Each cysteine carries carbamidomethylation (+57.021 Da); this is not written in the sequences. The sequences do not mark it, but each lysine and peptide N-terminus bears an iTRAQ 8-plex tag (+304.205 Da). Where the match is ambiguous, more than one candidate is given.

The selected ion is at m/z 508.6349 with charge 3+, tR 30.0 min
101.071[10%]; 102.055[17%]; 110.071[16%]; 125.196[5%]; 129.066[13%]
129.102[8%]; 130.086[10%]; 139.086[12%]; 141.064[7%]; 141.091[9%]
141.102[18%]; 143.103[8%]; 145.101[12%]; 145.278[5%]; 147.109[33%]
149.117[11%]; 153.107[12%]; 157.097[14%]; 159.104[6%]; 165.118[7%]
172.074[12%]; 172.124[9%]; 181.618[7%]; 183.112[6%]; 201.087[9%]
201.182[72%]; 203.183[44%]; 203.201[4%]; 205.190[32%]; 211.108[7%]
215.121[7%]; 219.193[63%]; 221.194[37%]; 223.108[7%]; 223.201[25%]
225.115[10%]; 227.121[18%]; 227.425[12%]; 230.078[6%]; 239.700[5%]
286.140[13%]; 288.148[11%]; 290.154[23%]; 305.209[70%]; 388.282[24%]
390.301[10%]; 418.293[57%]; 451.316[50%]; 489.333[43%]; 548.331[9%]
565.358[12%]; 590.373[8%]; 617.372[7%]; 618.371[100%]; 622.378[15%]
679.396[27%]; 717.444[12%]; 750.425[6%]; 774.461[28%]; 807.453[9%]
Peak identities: {"451.316": "y1", "565.358": "y2", "622.378": "y3", "679.396": "y4", "807.453": "y6", "418.293": "b1", "489.333": "b2", "618.371": "b3", "717.444": "b4", "774.461": "b5", "548.331": "y2-NH3", "390.301": "a1", "590.373": "a3", "286.140": "internal EVG", "102.055": "E immonium", "305.209": "whole tag"}
Proposed peptide: IAEVGAGGNK
Estimated probability: 99%
Modified residues: only the fixed ones | Monoisotopic mass: 1522.8929 Da | Error: -6.5 ppm | Matched intensity: 41% | Bond coverage: 9 of 9

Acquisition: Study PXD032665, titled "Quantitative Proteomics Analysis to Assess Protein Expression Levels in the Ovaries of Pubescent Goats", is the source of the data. Organism(s): Capra hircus. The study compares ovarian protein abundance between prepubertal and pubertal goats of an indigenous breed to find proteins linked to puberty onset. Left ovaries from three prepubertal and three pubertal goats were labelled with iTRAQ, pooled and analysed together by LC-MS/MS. Sample details: strain: Anhui white goat; material: ovary; itraq mix: prepubertal and pubertal ovaries. Proteolysis: trypsin. Spectra were acquired on Q Exactive HF.